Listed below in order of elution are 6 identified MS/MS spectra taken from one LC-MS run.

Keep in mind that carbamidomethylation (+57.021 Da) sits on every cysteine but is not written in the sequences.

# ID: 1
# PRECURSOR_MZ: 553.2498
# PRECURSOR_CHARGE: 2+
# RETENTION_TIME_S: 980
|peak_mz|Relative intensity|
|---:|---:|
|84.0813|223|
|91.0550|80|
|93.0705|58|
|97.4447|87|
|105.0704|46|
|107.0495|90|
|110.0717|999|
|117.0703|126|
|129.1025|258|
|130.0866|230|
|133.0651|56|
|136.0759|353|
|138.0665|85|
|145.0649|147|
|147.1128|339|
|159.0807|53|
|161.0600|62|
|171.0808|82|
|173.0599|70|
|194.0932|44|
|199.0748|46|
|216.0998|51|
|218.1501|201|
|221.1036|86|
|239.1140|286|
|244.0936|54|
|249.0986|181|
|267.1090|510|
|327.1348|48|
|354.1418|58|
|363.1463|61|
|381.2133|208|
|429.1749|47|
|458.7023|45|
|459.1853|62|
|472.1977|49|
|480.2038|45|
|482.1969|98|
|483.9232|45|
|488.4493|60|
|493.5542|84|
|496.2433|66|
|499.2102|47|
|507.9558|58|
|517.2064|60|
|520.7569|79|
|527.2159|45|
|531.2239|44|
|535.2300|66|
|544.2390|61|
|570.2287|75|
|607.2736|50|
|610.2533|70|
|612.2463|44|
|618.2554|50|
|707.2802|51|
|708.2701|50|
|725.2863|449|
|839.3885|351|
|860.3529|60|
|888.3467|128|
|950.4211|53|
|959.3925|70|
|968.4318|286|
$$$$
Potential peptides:
1) HESQQDYAK - 99%
Assignments: 84.08: imm. K-NH3 | 110.07: imm. H | 129.10: y1-H2O+ | 130.09: y1-NH3+ | 136.08: imm. Y | 147.11: y1+ | 216.10: internal SQ | 218.15: y2+ | 239.11: a2+ | 244.09: internal QD | 249.10: b2-H2O+ | 267.11: b2+ | 354.14: b3+ | 363.15: b6++ | 381.21: y3+ | 459.19: internal SQQD | 482.20: b4+ | 496.24: y4+ | 544.24: p-H2O++ | 607.27: y5-NH3+ | 610.25: b5+ | 707.28: b6-H2O+ | 725.29: b6+ | 839.39: y7+ | 860.35: a7+ | 888.35: b7+ | 950.42: y8-H2O+ | 959.39: b8+ | 968.43: y8+

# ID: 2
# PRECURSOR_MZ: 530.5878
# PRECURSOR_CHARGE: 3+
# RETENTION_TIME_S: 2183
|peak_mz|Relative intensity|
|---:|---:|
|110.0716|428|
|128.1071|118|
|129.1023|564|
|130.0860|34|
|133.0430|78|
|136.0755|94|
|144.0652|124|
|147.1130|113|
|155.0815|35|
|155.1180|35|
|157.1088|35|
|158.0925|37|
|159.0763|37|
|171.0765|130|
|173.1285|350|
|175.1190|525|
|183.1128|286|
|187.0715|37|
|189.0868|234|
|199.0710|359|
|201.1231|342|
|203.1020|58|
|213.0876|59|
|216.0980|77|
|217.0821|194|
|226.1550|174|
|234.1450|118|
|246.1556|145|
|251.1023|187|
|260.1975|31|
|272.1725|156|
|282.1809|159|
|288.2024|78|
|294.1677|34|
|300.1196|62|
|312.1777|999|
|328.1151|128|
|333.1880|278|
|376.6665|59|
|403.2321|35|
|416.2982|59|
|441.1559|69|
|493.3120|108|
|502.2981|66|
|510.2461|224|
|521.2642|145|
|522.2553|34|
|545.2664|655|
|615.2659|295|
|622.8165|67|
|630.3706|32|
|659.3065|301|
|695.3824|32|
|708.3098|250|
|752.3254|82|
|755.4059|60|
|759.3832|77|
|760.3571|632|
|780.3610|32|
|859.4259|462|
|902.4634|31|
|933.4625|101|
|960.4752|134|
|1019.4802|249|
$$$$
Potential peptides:
1) DTEPKPGLHGMDHR - 99%
Assignments: 110.07: imm. H | 157.11: y1-H2O+ | 158.09: y1-NH3+ | 175.12: y1+ | 189.09: a2+ | 199.07: b2-H2O+ | 217.08: b2+ | 294.17: y2-H2O+ | 312.18: y2+ | 328.12: b3-H2O+ | 376.67: y6++ | 441.16: internal HGMD | 493.31: internal PKPGL | 510.25: y9++ | 615.27: y5+ | 622.82: y11++ | 630.37: internal PKPGLH | 752.33: y6+ | 1019.48: y9+

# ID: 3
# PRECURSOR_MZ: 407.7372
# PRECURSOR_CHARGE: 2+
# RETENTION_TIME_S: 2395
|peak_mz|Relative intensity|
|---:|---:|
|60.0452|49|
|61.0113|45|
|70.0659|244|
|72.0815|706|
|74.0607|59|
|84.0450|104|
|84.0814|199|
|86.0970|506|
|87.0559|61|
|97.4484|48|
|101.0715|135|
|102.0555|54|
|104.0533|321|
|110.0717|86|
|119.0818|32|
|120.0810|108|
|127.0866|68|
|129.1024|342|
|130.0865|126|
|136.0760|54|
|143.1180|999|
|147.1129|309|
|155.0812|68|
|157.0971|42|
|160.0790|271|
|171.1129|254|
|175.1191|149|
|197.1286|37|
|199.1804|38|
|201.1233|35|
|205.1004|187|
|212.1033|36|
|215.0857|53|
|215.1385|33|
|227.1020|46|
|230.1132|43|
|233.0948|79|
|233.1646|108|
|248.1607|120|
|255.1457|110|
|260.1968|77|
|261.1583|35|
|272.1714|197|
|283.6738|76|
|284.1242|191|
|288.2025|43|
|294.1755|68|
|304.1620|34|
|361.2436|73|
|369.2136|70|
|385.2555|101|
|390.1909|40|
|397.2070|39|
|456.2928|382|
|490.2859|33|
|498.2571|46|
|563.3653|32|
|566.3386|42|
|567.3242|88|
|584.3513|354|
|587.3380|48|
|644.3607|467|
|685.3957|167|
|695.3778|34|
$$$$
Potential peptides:
1) AVGPEITK - 99%
Assignments: 70.07: imm. P | 72.08: imm. V | 74.06: imm. T | 84.05: imm. E-H2O | 84.08: imm. K-NH3 | 86.10: imm. L/I | 102.06: imm. E | 127.09: internal GP-CO | 129.10: y1-H2O+ | 130.09: y1-NH3+ | 143.12: a2+ | 147.11: y1+ | 155.08: internal GP | 157.10: internal VG | 171.11: b2+ | 197.13: internal IT-H2O | 215.14: internal IT | 227.10: internal PE | 248.16: y2+ | 284.12: internal GPE | 294.18: y5++ | 361.24: y3+ | 397.21: internal GPEI | 490.29: y4+ | 567.32: b6+ | 587.34: y5+ | 644.36: y6+

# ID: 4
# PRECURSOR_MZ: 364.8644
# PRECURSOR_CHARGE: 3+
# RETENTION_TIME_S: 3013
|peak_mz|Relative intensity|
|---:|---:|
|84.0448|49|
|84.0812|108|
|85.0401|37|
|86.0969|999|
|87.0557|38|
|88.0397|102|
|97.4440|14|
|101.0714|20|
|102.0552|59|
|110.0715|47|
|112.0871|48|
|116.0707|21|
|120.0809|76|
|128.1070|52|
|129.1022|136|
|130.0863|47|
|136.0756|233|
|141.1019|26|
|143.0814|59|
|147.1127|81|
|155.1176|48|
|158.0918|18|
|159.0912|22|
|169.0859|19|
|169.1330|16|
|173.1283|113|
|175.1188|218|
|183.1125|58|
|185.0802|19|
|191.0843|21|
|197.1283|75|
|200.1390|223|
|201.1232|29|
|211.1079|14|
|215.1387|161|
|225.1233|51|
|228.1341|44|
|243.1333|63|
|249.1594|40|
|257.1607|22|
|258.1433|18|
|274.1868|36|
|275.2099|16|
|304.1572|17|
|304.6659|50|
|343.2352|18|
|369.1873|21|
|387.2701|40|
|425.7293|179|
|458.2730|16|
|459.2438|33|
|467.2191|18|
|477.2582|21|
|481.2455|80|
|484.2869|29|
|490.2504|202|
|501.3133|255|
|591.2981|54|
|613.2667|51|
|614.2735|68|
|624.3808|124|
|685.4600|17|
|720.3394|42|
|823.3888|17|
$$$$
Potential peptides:
1) IELENYRR - 99%
Assignments: 84.04: imm. E-H2O | 86.10: imm. L/I | 87.06: imm. N | 102.06: imm. E | 112.09: imm. R-NH3 | 136.08: imm. Y | 158.09: y1-NH3+ | 175.12: y1+ | 215.14: a2+ | 225.12: b2-H2O+ | 243.13: b2+ | 304.67: y4++ | 369.19: y5++ | 425.73: y6++ | 477.26: y3-NH3+ | 481.25: y7-H2O++ | 490.25: y7++ | 591.30: y4-NH3+ | 720.34: y5-NH3+

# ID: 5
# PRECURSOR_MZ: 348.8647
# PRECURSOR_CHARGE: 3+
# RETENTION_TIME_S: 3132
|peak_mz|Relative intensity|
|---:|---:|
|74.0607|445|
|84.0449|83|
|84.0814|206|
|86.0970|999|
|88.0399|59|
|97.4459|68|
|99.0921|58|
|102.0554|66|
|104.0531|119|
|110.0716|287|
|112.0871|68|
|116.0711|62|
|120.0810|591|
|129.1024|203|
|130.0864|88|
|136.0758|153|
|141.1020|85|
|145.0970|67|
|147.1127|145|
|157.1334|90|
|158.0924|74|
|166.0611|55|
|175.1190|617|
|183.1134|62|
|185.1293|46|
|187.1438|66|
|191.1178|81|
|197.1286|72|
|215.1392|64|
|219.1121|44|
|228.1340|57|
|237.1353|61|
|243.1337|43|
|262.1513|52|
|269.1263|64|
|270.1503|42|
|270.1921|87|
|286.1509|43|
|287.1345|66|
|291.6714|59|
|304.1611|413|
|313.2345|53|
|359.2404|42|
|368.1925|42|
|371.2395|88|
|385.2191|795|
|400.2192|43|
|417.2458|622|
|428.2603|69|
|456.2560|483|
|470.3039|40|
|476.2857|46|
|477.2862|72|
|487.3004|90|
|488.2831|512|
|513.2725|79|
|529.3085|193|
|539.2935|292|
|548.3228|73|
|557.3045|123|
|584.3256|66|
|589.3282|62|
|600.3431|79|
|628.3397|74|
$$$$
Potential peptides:
1) RLDATALER - 99%
Assignments: 74.06: imm. T | 84.04: imm. E-H2O | 86.10: imm. L/I | 88.04: imm. D | 102.06: imm. E | 112.09: imm. R-NH3 | 157.13: internal AL-CO | 158.09: y1-NH3+ | 175.12: y1+ | 185.13: internal AL | 215.14: internal LE-CO | 243.13: internal LE | 270.15: b5-H2O++ | 270.19: b2+ | 286.15: y2-H2O+ | 287.13: y2-NH3+ | 304.16: y2+ | 368.19: b3-NH3+ | 385.22: b3+ | 400.22: y3-NH3+ | 417.25: y3+ | 428.26: a4+ | 456.26: b4+ | 488.28: y4+ | 529.31: a5+ | 539.29: b5-H2O+ | 557.30: b5+ | 589.33: y5+ | 600.34: a6+ | 628.34: b6+

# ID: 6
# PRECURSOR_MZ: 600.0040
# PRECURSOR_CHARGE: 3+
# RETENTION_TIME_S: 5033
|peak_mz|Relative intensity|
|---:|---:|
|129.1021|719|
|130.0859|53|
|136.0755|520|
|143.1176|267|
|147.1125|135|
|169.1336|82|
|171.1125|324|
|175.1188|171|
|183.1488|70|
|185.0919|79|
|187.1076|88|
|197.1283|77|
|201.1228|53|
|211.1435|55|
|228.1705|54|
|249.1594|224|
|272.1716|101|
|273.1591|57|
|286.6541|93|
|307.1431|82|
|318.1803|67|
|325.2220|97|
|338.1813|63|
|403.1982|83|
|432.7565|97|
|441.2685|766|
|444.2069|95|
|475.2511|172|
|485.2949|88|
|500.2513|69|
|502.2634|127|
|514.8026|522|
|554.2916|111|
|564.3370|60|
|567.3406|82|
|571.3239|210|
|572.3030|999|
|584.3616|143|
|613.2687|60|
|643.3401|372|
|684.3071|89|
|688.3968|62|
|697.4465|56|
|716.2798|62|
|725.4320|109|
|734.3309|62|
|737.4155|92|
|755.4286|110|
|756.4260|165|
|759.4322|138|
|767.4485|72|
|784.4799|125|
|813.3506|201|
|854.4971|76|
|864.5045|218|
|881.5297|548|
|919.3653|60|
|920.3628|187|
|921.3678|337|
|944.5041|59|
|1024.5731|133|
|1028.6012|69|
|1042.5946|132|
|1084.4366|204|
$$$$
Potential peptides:
1) VKLESPTVSTLAPPSSGK - 90%
Assignments: 129.10: y1-H2O+ | 130.09: y1-NH3+ | 147.11: y1+ | 187.11: y2-NH3+ | 211.14: b2-NH3+ | 228.17: b2+ | 286.65: y6++ | 475.25: y5+ | 554.29: y6-H2O+ | 572.30: y6+ | 643.34: y7+ | 737.42: b7-H2O+ | 755.43: b7+ | 756.43: y8+ | 854.50: b8+ | 944.50: y10+ | 1024.57: b10-H2O+

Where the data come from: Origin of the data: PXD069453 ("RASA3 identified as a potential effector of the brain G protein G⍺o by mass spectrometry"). The origin of the sample is Mus musculus. The sample: material: whole brain lysate immunoprecipitate; treatment: anti-Gαo IP, GDP; dose: 100 µM nucleotide; extract: gel plug in-gel tryptic digest. Proteins were proteolysed with trypsin. Tandem mass spectra were obtained on Q Exactive Plus by means of HCD fragmentation.